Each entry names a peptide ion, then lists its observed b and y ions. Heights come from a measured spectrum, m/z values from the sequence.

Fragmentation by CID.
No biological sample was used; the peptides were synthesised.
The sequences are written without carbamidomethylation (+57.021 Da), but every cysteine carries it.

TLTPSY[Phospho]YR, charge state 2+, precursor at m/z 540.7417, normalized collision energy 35
215.14 22 b2
316.19 33 b3
383.15 13 y5++
433.68 74 y6++
668.24 2 y4
765.30 100 y5
866.34 57 y6

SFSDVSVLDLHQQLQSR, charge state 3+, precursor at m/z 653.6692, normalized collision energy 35
235.11 8 b2
322.14 2 b3
437.17 3 b4
448.74 3 y7++
505.28 13 y8++
536.24 8 b5
562.79 10 y9++
619.34 19 y10++
623.27 3 b6
668.87 13 y11++
712.39 44 y12++
722.34 2 b7
759.41 1 y6
761.92 14 y13++
819.43 16 y14++
835.42 2 b8
862.95 100 y15++
950.45 1 b9

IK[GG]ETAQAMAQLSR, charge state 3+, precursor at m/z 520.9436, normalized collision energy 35
175.12 9 y1
243.14 9 b3++
252.15 2 y4++
262.15 46 y2
287.67 8 y5++
329.18 7 b5++
353.19 18 y6++
356.23 7 b2
375.24 31 y3
388.71 16 y7++
393.21 36 b6++
428.73 49 b7++
452.74 15 y8++
485.27 28 b3
488.26 18 y9++
494.25 82 b8++
503.29 81 y4
529.77 17 b9++
538.78 3 y10++
574.33 86 y5
586.32 7 b4
593.80 37 b10++
603.30 6 y11++
650.34 100 b11++
657.36 33 b5
693.86 20 b12++
705.37 34 y6
724.37 9 y12++
776.41 25 y7
785.42 13 b6
856.45 28 b7
904.47 1 y8
987.49 4 b8
1058.53 2 b9

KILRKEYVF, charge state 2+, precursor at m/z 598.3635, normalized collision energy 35
265.15 2 y2
466.29 9 b7++
511.37 2 b4
515.82 100 b8++
534.32 8 y8++
639.47 3 b5
685.36 1 y5
768.51 6 b6
931.57 5 b7
954.54 5 y7
1030.64 2 b8
1067.62 3 y8

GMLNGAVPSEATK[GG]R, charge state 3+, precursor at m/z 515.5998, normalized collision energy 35
175.12 1 y1
189.07 26 b2
259.66 2 y3++
295.17 3 y4++
302.15 23 b3
359.70 2 y5++
403.21 1 y6++
416.20 9 b4
417.26 7 y2
451.74 84 y7++
473.22 5 b5
501.27 48 y8++
536.79 14 y9++
544.25 3 b6
565.30 67 y10++
589.34 8 y4
622.32 76 y11++
643.32 10 b7
678.87 100 y12++
685.84 1 b13++
718.38 2 y5
805.42 2 y6
827.41 1 b9
902.47 20 y7
1001.54 1 y8

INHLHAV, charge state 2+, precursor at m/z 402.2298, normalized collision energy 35
118.09 3 y1
189.12 13 y2
228.13 13 b2
288.67 16 y5++
308.17 12 b5++
326.18 11 y3
343.69 97 b6++
345.69 29 y6++
365.19 13 b3
439.27 13 y4
478.28 3 b4
576.33 100 y5
615.34 21 b5
686.37 3 b6
690.37 7 y6